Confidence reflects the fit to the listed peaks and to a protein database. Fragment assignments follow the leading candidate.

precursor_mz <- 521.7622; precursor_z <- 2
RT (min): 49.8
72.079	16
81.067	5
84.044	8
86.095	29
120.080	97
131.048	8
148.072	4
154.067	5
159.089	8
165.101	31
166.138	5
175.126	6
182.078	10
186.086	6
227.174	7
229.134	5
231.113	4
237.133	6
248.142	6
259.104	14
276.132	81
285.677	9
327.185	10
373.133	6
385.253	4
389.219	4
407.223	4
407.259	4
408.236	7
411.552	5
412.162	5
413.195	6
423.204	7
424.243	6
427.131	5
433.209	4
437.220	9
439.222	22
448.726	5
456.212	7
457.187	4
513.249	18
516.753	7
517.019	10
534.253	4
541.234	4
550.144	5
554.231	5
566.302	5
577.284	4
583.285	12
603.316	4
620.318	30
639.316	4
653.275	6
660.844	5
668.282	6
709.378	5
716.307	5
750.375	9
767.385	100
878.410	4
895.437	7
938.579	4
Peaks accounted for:
- imm. V, 72.079
- imm. Q-NH3, 84.044
- imm. F, 120.080
- a2, 248.142
- b2-NH3, 259.104
- b2, 276.132
- b3, 423.204
- y7-H2O^2, 439.222
- p-NH3^2, 513.249
- y5, 620.318
- b5, 668.282
- y6-NH3, 750.375
- y6, 767.385
- y7-NH3, 878.410
- y7, 895.437
Plausible peptides:
#1 FQFMNTVR | strong
PTMs: none; Molecular formula: C47H71N13O12S; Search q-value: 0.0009; Protein match: Outer envelope pore protein 24 (L484_021189, W9SHG8); Observed mass: 1041.510 Da; Residues the ladder does not order: M4-N5, T6-R8

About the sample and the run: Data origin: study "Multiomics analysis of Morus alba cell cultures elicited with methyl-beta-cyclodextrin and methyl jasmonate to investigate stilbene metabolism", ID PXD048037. The sample was sourced from Morus alba. Sample details: material: suspension culture cells; extract: total protein, phenol extraction, tryptic digest. Protease: trypsin. Acquired on 6550 iFunnel Q-TOF LC/MS with CID.